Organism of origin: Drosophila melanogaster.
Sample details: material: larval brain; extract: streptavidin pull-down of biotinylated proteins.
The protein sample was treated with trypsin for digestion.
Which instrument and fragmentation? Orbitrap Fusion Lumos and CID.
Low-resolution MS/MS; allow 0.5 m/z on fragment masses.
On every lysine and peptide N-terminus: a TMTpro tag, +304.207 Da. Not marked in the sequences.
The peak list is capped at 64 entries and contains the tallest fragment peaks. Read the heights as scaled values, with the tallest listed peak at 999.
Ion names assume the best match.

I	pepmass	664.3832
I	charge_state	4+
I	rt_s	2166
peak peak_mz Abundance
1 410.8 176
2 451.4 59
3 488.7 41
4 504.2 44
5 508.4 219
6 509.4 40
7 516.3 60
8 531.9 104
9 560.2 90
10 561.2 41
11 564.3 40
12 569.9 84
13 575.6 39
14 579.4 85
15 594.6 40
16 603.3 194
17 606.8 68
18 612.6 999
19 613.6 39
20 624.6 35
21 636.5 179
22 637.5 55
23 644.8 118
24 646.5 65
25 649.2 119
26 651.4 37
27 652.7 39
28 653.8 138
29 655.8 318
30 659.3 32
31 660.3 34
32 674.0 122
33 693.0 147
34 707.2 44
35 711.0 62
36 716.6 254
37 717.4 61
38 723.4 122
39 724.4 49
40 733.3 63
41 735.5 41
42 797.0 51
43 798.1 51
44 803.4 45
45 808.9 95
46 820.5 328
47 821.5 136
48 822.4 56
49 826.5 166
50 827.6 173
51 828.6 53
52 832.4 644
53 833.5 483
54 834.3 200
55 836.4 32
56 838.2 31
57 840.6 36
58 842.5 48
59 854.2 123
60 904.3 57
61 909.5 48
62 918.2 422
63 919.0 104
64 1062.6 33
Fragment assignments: 451.4 = y1, 508.4 = y2, 579.4 = y3, 636.5 = y4, 723.4 = y5, 820.5 = y6, 410.8 = y6++, 1062.6 = y8, 797.0 = b9++, 854.2 = b10++, 569.9 = b10+++, 918.2 = b11++, 612.6 = b11+++, 644.8 = b12+++, 674.0 = b13+++, 693.0 = b14+++, 716.6 = b15+++, 531.9 = y8++ or b9+++, 509.4 = y2 13C, 637.5 = y4 13C, 724.4 = y5 13C, 821.5 = y6 13C
Interpretation: RPSSVAEKENQPSGAGK
ID confidence: 99%
Close rivals: none
Theoretical neutral mass: 2653.4969 Da
Intensity explained: 49%
Bonds covered: 8 of 16
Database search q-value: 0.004
Protein match: Aluminum tubes, isoform G (alt, Q960Y8)
Species: Drosophila melanogaster
Neutral mass: 2653.504 Da
Order taken from the database: R1-E9